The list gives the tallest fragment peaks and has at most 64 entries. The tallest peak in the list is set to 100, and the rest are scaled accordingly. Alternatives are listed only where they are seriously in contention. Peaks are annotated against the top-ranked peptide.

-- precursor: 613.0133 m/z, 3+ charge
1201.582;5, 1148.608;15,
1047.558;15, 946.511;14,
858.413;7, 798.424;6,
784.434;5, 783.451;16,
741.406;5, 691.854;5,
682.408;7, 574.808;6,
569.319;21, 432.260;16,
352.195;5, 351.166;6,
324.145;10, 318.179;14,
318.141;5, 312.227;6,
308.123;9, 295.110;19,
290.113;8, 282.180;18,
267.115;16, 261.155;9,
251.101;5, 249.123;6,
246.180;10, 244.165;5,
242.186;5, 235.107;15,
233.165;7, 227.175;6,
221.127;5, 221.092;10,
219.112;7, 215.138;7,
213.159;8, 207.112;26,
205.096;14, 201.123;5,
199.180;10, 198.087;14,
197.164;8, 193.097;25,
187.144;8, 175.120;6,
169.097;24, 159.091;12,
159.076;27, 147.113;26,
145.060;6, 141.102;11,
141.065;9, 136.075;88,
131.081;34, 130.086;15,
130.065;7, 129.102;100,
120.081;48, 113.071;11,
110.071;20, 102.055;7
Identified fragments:
- y1 +K, 147.113
- y2 +N, 261.155
- y2^2, 131.081
- y7, 858.413
- y10 +ETI, 1201.582
- y14^2, 798.424
- b2 +KI, 242.186
- y1-H2O, 129.102
- y1-NH3, 130.086
- E immonium, 102.055
- H immonium, 110.071
Peptide: KIPALLETIHESMLNK, 90%
Precursor mass error: +0.1 ppm | Explained intensity: 25% | Backbone bonds with an ion: 5 of 15 | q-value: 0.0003 | Residues whose order the peaks leave open: K1-I2, P3-L6, E7-I9, H10-L14

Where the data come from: The specimen is from Drosophila melanogaster. Proteins were proteolysed with trypsin. Tandem mass spectra were obtained on Q Exactive by means of HCD fragmentation.